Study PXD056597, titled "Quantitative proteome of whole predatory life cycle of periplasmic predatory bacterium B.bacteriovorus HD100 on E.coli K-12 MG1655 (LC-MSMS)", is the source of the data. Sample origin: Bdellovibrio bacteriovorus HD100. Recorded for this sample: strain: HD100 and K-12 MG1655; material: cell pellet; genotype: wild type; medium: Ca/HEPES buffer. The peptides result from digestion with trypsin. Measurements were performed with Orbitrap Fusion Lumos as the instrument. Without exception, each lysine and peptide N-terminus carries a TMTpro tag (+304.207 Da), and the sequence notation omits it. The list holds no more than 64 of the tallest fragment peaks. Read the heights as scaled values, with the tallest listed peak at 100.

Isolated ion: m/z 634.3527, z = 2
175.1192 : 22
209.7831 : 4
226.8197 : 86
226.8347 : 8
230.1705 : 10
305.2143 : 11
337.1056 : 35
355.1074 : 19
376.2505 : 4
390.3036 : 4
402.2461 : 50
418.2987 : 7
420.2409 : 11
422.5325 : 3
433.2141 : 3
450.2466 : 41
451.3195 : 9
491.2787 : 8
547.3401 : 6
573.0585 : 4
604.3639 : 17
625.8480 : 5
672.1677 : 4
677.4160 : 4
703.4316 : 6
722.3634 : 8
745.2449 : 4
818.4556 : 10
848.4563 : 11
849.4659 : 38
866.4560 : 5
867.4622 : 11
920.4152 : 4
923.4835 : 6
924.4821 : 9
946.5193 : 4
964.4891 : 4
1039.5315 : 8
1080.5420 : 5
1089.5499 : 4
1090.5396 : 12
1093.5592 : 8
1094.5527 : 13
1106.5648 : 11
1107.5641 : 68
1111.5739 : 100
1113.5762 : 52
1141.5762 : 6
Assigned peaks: 175.1192 (y1), 450.2466 (y3), 848.4563 (y7), 420.2409 (b1), 491.2787 (b2), 604.3639 (b3), 703.4316 (b4), 818.4556 (b5), 946.5193 (b6), 305.2143 (intact tag)
Best match: DAIVDQFR, 0.99
Formula: C50[13C]7H91N13[15N]2O17; Calculated mass: 1266.6893 Da; Error: +1.2 ppm; Cleavages seen: 7 of 7; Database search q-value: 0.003; Protein: Putative N6-adenine-specific DNA methylase (Bd0946, Q6MPB2); Taxon: Bdellovibrio bacteriovorus; Measured neutral mass: 1266.691 Da; Stretches of unproven order: none